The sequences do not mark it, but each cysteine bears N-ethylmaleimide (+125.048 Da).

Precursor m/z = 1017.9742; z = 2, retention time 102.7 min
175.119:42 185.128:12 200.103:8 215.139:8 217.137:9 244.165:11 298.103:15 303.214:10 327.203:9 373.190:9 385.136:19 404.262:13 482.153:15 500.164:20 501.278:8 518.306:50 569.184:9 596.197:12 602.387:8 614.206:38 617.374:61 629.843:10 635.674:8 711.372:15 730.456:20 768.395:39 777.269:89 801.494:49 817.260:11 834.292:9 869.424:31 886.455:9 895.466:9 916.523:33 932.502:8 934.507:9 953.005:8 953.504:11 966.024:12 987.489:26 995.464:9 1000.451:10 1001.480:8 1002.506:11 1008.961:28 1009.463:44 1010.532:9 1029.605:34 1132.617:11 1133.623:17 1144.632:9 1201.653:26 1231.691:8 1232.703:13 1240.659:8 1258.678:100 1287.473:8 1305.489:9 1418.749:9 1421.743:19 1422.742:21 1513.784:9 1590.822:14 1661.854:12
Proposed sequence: (-17.03)-QADSDNYGGDLDAIVNTKR
Match confidence: firm, 99%
Mods: cyclisation to pyroglutamate on the N-terminus; Bond coverage: 16 of 18; Species: Drosophila melanogaster; Neutral mass: 2033.934 Da; Stretches of unproven order: Q1-D3
Assignments:
175.119 42 y1
185.128 12 AI internal
200.103 8 n/a
215.139 8 n/a
217.137 9 n/a
244.165 11 n/a
298.103 15 b3
303.214 10 y2
327.203 9 IVN internal
373.190 9 n/a
385.136 19 b4
404.262 13 y3
482.153 15 b5-H2O
500.164 20 b5
501.278 8 y4-NH3
518.306 50 y4
569.184 9 n/a
596.197 12 b6-H2O
602.387 8 n/a
614.206 38 b6
617.374 61 y5
629.843 10 y12 2+
635.674 8 n/a
711.372 15 y13 2+
730.456 20 y6
768.395 39 y14 2+
777.269 89 b7
801.494 49 y7
817.260 11 b8-NH3
834.292 9 b8
869.424 31 y16 2+
886.455 9 n/a
895.466 9 n/a
916.523 33 y8
932.502 8 n/a
934.507 9 n/a
953.005 8 n/a
953.504 11 n/a
966.024 12 n/a
987.489 26 n/a
995.464 9 n/a
1000.451 10 n/a
1001.480 8 n/a
1002.506 11 n/a
1008.961 28 precursor-H2O 2+
1009.463 44 precursor-NH3 2+
1010.532 9 n/a
1029.605 34 y9
1132.617 11 n/a
1133.623 17 n/a
1144.632 9 y10
1201.653 26 y11
1231.691 8 n/a
1232.703 13 n/a
1240.659 8 y12-H2O
1258.678 100 y12
1287.473 8 b13-H2O
1305.489 9 b13
1418.749 9 n/a
1421.743 19 y13
1422.742 21 y13 isotope
1513.784 9 n/a
1590.822 14 n/a
1661.854 12 n/a
Further peaks fit a co-eluting peptide: MIQAGNGEVSITNDGATILK/2 at m/z 1016.53, with 373.190 = b3 | 602.387 = y6 | 932.502 = y9 | 1132.617 = y11 | 1231.691 = y12

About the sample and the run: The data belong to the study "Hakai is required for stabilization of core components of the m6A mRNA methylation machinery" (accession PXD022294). The sample originates from Drosophila melanogaster. Recorded for this sample: strain: S2R+; material: cells; silac mix: Hakai knockdown (heavy) vs lacZ control knockdown (light), forward. Proteins were proteolysed with trypsin. MS/MS on Q Exactive Plus, fragmentation by HCD.